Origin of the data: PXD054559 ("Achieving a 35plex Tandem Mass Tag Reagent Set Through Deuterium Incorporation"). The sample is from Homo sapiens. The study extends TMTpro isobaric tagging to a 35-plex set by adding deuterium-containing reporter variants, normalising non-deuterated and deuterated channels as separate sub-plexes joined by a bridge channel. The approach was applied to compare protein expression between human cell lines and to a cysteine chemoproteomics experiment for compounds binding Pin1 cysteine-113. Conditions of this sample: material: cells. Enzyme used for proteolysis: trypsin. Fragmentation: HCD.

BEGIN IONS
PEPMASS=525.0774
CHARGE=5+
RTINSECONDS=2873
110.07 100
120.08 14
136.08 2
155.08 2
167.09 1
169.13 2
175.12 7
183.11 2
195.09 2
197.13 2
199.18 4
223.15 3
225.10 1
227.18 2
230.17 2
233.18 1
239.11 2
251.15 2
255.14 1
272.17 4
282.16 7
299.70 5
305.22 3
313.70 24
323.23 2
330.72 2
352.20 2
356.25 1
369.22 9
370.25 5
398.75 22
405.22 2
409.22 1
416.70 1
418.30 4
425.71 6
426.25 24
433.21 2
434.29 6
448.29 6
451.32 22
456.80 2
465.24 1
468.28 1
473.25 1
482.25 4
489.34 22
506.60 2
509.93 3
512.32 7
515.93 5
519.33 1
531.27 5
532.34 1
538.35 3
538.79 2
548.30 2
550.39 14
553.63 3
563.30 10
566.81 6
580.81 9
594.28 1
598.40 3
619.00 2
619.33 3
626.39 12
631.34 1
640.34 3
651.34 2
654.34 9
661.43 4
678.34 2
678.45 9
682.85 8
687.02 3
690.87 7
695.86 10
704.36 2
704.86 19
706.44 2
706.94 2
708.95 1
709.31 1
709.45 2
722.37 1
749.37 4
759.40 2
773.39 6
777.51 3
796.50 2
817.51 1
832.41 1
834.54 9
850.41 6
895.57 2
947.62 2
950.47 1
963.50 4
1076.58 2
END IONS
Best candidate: [TMTpro]-C[Carbamidomethyl]EDRPVVFTHLLTADHGPPR
Match probability: 0.99
Alternatives: n/a
Modified residues: a TMTpro tag on the N-terminus and carbamidomethylation on C1
Molecular formula: C109[13C]7H182N32[15N]2O33S
Calculated mass: 2620.3505 Da
Precursor mass error: +0.1 ppm
Intensity explained: 55%
Bonds covered: 18 of 19
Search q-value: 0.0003
Source protein: UPF0598 protein C8orf82 (C8orf82, Q6P1X6)
Observed mass: 2620.351 Da
Order not fixed by the main ion series: P5-V6
Explained peaks: 175.12 y1 +R | 272.17 y2 +P | 369.22 y3 +P | 426.25 y4 +G | 563.30 y5 +H | 282.16 y5^2+ | 678.34 y6 +D | 749.37 y7 +A | 850.41 y8 +T | 425.71 y8^2+ | 963.50 y9 +L | 482.25 y9^2+ | 1076.58 y10 +L | 538.79 y10^2+ | 405.22 y11^3+ +H | 465.24 b1 +[TMTpro]-C[Carbamidomethyl] | 594.28 b2 +E | 709.31 b3 +D | 433.21 b4^2+ +R | 531.27 b6^2+ +PV | 580.81 b7^2+ +V | 654.34 b8^2+ +F | 704.86 b9^2+ +T | 773.39 b10^2+ +H | 515.93 b10^3+ | 553.63 b11^3+ +L | 687.02 b15^3+ | 255.14 y2-17 | 352.20 y3-17 | 409.22 y4-17 | 832.41 y8-18 | 416.70 y8-18^2+ | 473.25 y9-18^2+ | 695.86 b9-18^2+ | 155.08 internal GP | 167.09 internal HG-28 | 169.13 internal PV-28 | 195.09 internal HG | 197.13 internal PV | 199.18 internal LL-28 | 223.15 internal HL-28 | 227.18 internal LL | 239.11 internal TH | 251.15 internal HL | 110.07 imm. H | 120.08 imm. F | 305.22 whole tag
Likely interfering peptide: [TMTpro]-LAHLGVQVK[TMTpro] (3+, m/z 525.01): 451.32 y1 | 489.34 b2 | 550.39 y2 | 626.39 b3 | 678.45 y3 | 777.51 y4 | 796.50 b5 | 834.54 y5 | 895.57 b6 | 947.62 y6